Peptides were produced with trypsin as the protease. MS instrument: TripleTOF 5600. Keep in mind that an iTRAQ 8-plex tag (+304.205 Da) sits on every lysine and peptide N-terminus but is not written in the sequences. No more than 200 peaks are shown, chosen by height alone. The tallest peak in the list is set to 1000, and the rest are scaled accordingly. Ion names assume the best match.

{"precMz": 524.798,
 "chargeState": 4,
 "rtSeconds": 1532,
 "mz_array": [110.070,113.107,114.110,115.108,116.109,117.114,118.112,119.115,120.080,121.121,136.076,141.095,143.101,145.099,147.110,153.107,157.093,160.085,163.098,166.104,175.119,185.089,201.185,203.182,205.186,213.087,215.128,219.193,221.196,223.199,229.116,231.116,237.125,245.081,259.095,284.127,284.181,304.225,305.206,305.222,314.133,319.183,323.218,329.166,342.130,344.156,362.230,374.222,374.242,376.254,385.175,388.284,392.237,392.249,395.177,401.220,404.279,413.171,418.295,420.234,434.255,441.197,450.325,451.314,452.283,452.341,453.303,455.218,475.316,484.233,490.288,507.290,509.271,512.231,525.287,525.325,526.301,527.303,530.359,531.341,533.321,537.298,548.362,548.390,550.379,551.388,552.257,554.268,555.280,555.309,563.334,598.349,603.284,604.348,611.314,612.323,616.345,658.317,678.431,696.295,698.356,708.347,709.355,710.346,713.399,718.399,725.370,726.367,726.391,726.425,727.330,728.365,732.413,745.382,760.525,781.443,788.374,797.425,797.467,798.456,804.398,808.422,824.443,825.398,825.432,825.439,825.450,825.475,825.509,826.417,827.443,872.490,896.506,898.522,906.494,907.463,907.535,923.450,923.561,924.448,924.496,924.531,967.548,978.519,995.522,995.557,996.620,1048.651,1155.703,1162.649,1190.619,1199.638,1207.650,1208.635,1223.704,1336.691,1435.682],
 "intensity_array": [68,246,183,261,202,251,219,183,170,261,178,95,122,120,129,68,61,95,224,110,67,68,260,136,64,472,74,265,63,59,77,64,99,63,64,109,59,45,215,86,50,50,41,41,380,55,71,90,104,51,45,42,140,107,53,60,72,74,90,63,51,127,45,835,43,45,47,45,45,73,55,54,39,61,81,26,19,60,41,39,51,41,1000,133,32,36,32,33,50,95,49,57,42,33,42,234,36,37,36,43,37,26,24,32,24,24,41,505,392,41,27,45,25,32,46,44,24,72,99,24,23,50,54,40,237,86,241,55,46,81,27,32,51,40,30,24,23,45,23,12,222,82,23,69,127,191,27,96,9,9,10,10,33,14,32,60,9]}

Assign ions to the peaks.
113.107 reporter ion, 114.110 reporter ion, 115.108 reporter ion, 116.109 reporter ion, 117.114 reporter ion, 118.112 reporter ion, 119.115 reporter ion, 121.121 reporter ion, 136.076 Imm-Y, 342.130 internal-PDE, 392.249 b1, 441.197 internal-PDEV, 451.314 y1, 527.303 a2, 530.359 y2-18, 531.341 y2-17, 537.298 b2-18, 548.362 y2, 555.309 b2, 612.323 b3, 708.347 b4-18, 709.355 b4-18+i, 726.367 b4, 760.525 y4, 808.422 b5-17, 825.439 b5, 906.494 b6-18, 907.463 b6-17, 924.496 b6, 967.548 a7, 978.519 b7-17, 995.557 b7, 1190.619 b9-17, 1336.691 b10

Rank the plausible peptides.
- SYGNVVAPDEVIPK (99%)

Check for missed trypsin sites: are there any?
No, none.